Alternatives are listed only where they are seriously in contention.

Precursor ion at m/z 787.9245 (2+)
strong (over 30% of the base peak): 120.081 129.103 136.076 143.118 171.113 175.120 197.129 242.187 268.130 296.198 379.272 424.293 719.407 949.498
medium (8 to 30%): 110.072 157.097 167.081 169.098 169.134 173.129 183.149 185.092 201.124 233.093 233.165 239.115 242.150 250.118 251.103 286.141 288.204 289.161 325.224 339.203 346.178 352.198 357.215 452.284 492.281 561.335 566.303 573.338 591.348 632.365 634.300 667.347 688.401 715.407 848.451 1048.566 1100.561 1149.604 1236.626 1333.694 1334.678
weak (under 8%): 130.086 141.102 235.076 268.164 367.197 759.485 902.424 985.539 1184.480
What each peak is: {"175.120": "y1 +R", "561.335": "y5", "632.365": "y6 +A", "719.407": "y7 +S", "848.451": "y8 +E", "949.498": "y9 +T", "1048.566": "y10 +V", "1149.604": "y11 +T", "1236.626": "y12 +S", "1333.694": "y13 +P", "667.347": "y13++", "171.113": "b2 +GL", "242.150": "b3 +A", "339.203": "b4 +P", "566.303": "y11-H2O++", "143.118": "a2", "268.130": "internal-PST-H2O", "286.141": "internal-PST"}
Top hit: GLAPSTVTESASSIVR
Estimated confidence: confident, 99%
Molecular formula: C66H115N19O25; Theoretical neutral mass: 1573.8312 Da; Mass error: +2.1 ppm; Explained intensity: 34%; Backbone bonds with an ion: 11 of 15; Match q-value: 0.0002; Source protein: Transcription factor (NCU10258, V5IPR6); Location: 484-499; Order not fixed by the main ion series: G1-L2, S12-V15

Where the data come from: organism=Neurospora crassa. Conditions of this sample: strain: FGSC 2489; genotype: wild type; medium: Vogel's salts, pre-grown on 2% sucrose; treatment: D-xylose; dose: 2 mM; time: 2 minute. Enzyme: trypsin. The experiment used Q Exactive as its mass spectrometer.